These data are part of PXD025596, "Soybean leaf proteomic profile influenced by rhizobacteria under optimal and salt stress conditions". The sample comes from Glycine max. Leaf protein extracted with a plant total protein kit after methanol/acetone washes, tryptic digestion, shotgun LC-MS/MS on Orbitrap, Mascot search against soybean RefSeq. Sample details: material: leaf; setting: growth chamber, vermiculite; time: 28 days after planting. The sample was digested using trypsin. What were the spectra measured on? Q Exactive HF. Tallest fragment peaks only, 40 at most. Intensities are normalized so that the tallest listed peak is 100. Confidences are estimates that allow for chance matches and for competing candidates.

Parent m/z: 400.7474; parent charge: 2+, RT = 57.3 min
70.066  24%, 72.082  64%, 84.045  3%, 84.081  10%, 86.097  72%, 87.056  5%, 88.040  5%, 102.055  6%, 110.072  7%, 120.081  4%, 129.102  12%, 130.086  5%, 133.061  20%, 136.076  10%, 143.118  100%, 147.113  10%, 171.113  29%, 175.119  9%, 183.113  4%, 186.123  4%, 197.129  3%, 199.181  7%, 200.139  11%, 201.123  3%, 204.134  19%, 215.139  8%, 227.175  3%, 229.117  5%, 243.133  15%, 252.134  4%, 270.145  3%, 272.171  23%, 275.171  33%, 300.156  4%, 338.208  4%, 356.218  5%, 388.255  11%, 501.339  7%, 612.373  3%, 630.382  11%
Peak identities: 147.11 [y1 +K] | 204.13 [y2 +G] | 275.17 [y3 +A] | 388.26 [y4 +I] | 501.34 [y5 +L] | 630.38 [y6 +E] | 171.11 [b2 +AV] | 300.16 [b3 +E] | 129.10 [y1-H2O] | 130.09 [y1-NH3] | 186.12 [y2-H2O] | 612.37 [y6-H2O] | 143.12 [a2] | 199.18 [LI-CO internal] | 201.12 [VE-CO internal] | 215.14 [EL-CO internal] | 227.18 [LI internal] | 229.12 [VE internal] | 243.13 [EL internal] | 338.21 [ELI-H2O internal] | 356.22 [ELI internal] | 72.08 [immonium V] | 84.05 [immonium E-H2O] | 84.08 [immonium K-NH3] | 86.10 [immonium L/I] | 102.06 [immonium E]
Peptide candidates: {"AVELIAGK": "very strong, 99%"}
Mods: none
Molecular formula: C36H65N9O11
Calculated mass: 799.4804 Da
Share of listed intensity explained: 77%
Cleavages seen: 6 of 7